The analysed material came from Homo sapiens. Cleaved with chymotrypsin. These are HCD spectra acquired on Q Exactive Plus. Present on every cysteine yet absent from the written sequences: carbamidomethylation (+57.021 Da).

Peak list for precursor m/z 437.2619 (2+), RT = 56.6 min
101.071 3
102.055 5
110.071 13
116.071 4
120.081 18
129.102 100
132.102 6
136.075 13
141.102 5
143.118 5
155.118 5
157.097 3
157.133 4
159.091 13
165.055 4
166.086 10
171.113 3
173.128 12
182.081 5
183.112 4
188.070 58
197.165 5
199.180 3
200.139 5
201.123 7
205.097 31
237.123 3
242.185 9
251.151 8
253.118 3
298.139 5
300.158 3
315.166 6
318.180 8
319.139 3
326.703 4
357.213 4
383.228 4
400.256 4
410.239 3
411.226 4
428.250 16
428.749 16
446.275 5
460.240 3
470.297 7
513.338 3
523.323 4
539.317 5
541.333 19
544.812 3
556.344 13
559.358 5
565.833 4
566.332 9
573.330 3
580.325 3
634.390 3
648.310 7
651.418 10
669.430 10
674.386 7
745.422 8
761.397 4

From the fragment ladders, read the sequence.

Given a precursor m/z of 437.2619 and a charge of 2+, the neutral mass equals 872.509 Da.

y ladder, read from the C-terminal end, beginning with water plus a proton (19.018):
y1 205.097: +186.079 = W
y2 318.180: +113.083 = L/I
y3 446.275: +128.095 = K
y4 559.358: +113.083 = L/I
y5 674.386: +115.028 = D
y6 745.422: +71.036 = A
Whole peptide (MH+) minus the last y ion: 128.09 = K

b series, read from the N-terminus, beginning at a proton (1.007):
b2 200.139: +199.132 = a gap that could be A + K
b3 315.166: +115.027 = D
b4 428.250: +113.084 = L/I
b5 556.344: +128.094 = K
b6 669.430: +113.086 = L/I
MH+ minus water minus the last b ion: 186.08 = W

Sequence matched: KADIKIW (theoretical mass 872.512 Da). The masses do not tell L from I, so that choice is not read from the ladders.

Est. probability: 0.99
Identified fragments:
  159.091 imm. W
  183.112 b2-NH3
  200.139 b2
  205.097 y1
  298.139 b3-NH3
  315.166 b3
  318.180 y2
  326.703 b6-NH3(2+)
  357.213 DIK internal
  400.256 a4
  410.239 b4-H2O
  411.226 b4-NH3
  428.250 b4
  428.749 precursor-NH3(2+)
  446.275 y3
  470.297 DIKI internal
  539.317 b5-NH3
  556.344 b5
  559.358 y4
  651.418 b6-H2O
  669.430 b6
  674.386 y5
  745.422 y6